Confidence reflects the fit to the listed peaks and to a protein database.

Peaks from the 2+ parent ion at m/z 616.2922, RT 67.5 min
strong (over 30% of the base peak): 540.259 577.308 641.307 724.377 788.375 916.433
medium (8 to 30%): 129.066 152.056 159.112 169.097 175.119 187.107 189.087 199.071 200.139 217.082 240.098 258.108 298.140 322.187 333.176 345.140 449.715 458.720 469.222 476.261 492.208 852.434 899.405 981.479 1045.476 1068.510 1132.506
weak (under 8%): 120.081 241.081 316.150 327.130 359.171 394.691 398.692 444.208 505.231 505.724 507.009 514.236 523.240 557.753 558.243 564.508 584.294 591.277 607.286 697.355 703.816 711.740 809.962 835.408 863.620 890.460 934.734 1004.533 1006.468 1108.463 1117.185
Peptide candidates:
#1 VSEQFTAM[Oxidation]FR (confidence 99%)
Elemental formula: C54H82N14O17S
Mass error: -0.4 ppm
Intensity explained: 84%
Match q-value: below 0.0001
Protein: Tubulin beta-1/beta-2 chain (TUBB1, P04690)
Residues the ladder does not order: none
Peaks accounted for: 788.38: y6+; 641.31: y5+; 724.38: y6-CH4SO+; 916.43: y7+; 540.26: y4+; 577.31: y5-CH4SO+; 298.14: b3-H2O+; 187.11: b2+; 449.72: y7-H2O++; 240.10: internal EQ-H2O; 1132.51: y9+; 981.48: y8-CH4SO+; 258.11: internal EQ; 159.11: a2+; 1068.51: y9-CH4SO+; 217.08: internal SE; 476.26: y4-CH4SO+; 322.19: y2+; 852.43: y7-CH4SO+; 345.14: internal SEQ; 175.12: y1+; 458.72: y7++; 899.41: y7-NH3+; 199.07: internal SE-H2O; 1045.48: y8+; 469.22: y3+; 189.09: internal SE-CO; 492.21: internal SEQF; 169.10: b2-H2O+; 557.75: y9-H2O++; 120.08: immonium F; 591.28: b5+; 444.21: b4+; 316.15: b3+; 523.24: y8++; 394.69: y6++; 607.29: parent-H2O++; 327.13: internal SEQ-H2O; 514.24: y8-H2O++; 584.29: parent-CH4SO++; 558.24: y9-NH3++

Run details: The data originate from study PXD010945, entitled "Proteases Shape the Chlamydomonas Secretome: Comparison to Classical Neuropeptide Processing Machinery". The origin of the sample is Chlamydomonas reinhardtii. Experimental condition: material: soluble secretome of mating gametes; extract: SDS-PAGE gel slice, tryptic digest. The enzyme used for digestion was trypsin. Data acquired on Orbitrap Fusion.